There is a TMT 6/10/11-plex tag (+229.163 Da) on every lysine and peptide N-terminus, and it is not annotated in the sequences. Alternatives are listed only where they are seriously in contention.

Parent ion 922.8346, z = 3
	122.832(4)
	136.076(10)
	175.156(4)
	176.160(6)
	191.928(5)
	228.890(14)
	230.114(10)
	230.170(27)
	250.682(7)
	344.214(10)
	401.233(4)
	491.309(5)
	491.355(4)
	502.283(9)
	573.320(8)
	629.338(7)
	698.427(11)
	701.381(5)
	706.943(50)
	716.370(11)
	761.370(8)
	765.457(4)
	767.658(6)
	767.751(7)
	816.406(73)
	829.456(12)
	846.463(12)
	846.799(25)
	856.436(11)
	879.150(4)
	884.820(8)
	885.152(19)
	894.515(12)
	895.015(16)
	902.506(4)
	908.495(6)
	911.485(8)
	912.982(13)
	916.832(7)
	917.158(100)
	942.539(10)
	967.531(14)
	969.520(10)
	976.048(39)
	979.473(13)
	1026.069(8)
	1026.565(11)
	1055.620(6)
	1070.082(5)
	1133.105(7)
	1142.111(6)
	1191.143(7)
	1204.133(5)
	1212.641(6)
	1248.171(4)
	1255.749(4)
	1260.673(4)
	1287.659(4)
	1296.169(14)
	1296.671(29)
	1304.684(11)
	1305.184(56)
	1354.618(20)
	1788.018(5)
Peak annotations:
  230.114 y2 +PN
  629.338 y6
  716.370 y7 +S
  829.456 y8 +L
  942.539 y9 +I
  1055.620 y10 +L
  706.943 y11^2 +K
  1788.018 y14 +PYD
  894.515 y14^2
  976.048 y15^2 +Y
  1133.105 y18^2 +AQD
  344.214 b1 +N
  401.233 b2 +G
  502.283 b3 +T
  573.320 b4 +A
  701.381 b5 +Q
  816.406 b6 +D
  979.473 b7 +Y
  1354.618 b10 +PYD
  856.436 b11^2 +K
  912.982 b12^2 +L
  969.520 b13^2 +I
  1026.069 b14^2 +L
  1191.143 b18^2
  698.427 y11-NH3^2
  967.531 y15-NH3^2
  1260.673 b19-NH3^2
  916.832 p-H2O^3
  917.158 p-NH3^3
  136.076 immonium Y
  230.170 cleaved tag
  895.015 y14^2 M+1
  1026.565 b14^2 M+1
Possible peptides:
1. NGTAQDYPYDKLILSSGVRPN [99%]
Theoretical neutral mass: 2765.4754 Da
Precursor mass error: +2.4 ppm
Backbone bonds with an ion: 15 of 20
Order not fixed by the main ion series: P8-D10, S16-V18, P20-N21

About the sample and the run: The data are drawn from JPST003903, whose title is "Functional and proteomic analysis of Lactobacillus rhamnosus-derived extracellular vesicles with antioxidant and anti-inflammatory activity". In terms of species, the sample is from Lacticaseibacillus rhamnosus. The sample: strain: BS-Pro-8 (KCTC 15876BP); material: bacterial vesicles (extracellular vesicles and cell-derived vesicles, pooled); method: TMT 6-plex, nano-LC C18, Orbitrap Exploris 480; tmt channels: extracellular vesicles and cell-derived vesicles. Cleavage enzyme: trypsin. Fragmentation | HCD.